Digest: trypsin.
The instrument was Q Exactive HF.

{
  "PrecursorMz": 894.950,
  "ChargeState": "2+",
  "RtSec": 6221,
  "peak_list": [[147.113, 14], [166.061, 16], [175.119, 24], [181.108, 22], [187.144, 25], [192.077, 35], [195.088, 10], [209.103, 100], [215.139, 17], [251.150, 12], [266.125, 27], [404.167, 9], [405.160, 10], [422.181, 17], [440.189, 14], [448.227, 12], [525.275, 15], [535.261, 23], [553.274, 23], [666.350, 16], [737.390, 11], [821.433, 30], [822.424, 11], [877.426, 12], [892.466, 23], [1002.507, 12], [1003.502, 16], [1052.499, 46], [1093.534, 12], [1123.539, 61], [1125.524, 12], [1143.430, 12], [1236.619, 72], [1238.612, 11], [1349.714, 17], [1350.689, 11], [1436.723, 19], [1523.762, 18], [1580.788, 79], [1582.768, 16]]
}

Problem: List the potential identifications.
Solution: AHGSSILAC(cam)APLYSWR (very high)

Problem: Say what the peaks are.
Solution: 175.119 y(1) +R; 448.227 y(3) +SW; 821.433 y(6) +PLY; 892.466 y(7) +A; 1052.499 y(8) +C(cam); 1123.539 y(9) +A; 1236.619 y(10) +L; 1349.714 y(11) +I; 1436.723 y(12) +S; 1523.762 y(13) +S; 1580.788 y(14) +G; 209.103 b(2) +AH; 266.125 b(3) +G; 440.189 b(5) +SS; 553.274 b(6) +I; 666.350 b(7) +L; 737.390 b(8) +A; 422.181 b(5)-H2O; 535.261 b(6)-H2O; 181.108 a(2); 525.275 a(6); 195.088 int. HG

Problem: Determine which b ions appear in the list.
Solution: b2, b3, b5, b6, b7 and b8.